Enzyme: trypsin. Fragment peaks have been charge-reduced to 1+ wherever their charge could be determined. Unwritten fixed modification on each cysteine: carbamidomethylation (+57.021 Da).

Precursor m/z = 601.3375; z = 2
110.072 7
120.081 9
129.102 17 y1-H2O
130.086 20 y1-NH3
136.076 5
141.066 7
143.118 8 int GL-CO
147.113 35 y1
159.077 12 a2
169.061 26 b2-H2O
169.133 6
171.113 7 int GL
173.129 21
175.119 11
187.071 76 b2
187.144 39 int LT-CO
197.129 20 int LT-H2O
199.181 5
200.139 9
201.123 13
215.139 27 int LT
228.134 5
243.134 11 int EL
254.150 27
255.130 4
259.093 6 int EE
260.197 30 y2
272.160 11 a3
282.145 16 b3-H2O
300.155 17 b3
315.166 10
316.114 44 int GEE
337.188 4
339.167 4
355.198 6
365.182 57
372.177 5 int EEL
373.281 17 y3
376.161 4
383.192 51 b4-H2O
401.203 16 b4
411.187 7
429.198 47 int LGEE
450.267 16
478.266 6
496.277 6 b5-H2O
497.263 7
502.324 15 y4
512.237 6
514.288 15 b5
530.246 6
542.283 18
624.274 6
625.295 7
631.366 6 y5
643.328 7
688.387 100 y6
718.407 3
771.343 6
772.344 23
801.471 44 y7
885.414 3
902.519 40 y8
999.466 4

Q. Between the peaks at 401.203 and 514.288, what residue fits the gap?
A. Delta = 113.085; match: leucine or isoleucine (L/I) (residue mass 113.084).

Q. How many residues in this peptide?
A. Length: 11 residues.

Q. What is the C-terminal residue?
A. The residue is lysine (K).

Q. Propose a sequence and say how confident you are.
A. EGLTLGEELIK (very high, 99%)

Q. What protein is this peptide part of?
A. Trifunctional purine biosynthetic protein adenosine-3 (LOC118268814, A0A9R0F2U1, Spodoptera frugiperda), residues 1018 to 1028 (other genes whose proteins hold it: 3).

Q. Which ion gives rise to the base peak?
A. Assignment for m/z 688.387: y6, i.e. the last 6 residues (GEELIK), charge 1+.